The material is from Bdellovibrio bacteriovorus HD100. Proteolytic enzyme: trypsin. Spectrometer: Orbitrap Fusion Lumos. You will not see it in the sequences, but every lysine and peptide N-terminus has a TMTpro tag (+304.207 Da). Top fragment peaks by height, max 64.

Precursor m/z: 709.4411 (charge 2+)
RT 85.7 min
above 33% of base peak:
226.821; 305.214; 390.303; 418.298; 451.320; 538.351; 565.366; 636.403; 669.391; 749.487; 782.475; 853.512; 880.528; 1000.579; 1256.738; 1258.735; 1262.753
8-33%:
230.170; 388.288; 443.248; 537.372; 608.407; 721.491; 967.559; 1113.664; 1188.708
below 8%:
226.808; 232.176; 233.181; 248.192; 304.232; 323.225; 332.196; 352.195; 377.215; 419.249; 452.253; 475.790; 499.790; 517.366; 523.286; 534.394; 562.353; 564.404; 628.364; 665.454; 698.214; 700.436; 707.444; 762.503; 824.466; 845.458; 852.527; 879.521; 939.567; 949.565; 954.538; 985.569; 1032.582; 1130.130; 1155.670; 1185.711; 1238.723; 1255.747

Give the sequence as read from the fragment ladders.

The 2+ precursor at m/z 709.4411 corresponds to a neutral mass of 1416.868 Da.

y ions in order from the C-terminus, measured from water plus a proton (19.018):
y1 451.320: +432.302 = K(+304.21)
y2 538.351: +87.031 = S
y3 669.391: +131.040 = M
y4 782.475: +113.084 = L/I
y5 853.512: +71.037 = A
y6 1000.579: +147.067 = F
Last y ion to whole peptide (MH+): 417.30 = L/I with the terminal +304.21

We read the b series from the N-terminus, starting from a proton (1.007):
b1 418.298: +417.291 = L/I with the terminal +304.21
b2 565.366: +147.068 = F
b3 636.403: +71.037 = A
b4 749.487: +113.084 = L/I
b5 880.528: +131.041 = M
b6 967.559: +87.031 = S
From the last b ion to the whole peptide (MH+, less water): 432.31 = K(+304.21)

LFAIMSK matches; calculated mass 1416.866 Da. The mass differences alone cannot distinguish L from I.

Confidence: 0.99
Ions assigned:
ion	m/z
whole tag	305.214
int(FAI)	332.196
a1	390.303
b1	418.298
y1	451.320
a2	537.372
y2	538.351
b2	565.366
a3	608.407
b3	636.403
y3	669.391
precursor-18^2	700.436
a4	721.491
b4	749.487
y4	782.475
a5	852.527
y5	853.512
b5	880.528
a6	939.567
b6	967.559
y6	1000.579